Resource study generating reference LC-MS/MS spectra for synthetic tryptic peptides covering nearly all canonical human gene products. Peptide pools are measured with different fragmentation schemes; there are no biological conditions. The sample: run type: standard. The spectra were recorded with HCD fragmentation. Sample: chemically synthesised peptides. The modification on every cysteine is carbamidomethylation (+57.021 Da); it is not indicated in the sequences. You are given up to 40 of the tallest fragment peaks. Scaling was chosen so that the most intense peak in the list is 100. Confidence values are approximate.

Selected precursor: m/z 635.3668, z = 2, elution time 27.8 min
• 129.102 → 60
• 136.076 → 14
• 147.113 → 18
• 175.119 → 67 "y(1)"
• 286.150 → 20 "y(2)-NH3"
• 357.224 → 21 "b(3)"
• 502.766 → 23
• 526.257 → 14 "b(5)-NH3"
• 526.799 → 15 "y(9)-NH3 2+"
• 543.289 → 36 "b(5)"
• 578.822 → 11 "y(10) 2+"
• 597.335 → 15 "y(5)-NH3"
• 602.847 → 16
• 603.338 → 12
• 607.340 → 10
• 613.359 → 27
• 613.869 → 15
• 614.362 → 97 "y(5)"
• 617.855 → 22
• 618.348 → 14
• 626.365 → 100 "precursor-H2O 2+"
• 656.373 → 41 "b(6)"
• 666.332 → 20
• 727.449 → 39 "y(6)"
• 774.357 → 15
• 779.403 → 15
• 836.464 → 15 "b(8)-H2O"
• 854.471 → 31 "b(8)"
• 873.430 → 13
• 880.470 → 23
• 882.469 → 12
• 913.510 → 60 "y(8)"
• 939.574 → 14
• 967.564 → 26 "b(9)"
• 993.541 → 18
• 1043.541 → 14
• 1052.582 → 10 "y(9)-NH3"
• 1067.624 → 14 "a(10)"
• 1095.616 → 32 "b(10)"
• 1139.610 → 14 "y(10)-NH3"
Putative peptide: LSRGEIPTLQR, 99%
Mods: none
Chemical formula: C54H96N18O17
Error: -0.8 ppm
Intensity explained: 64%
Measured neutral mass: 1268.719 Da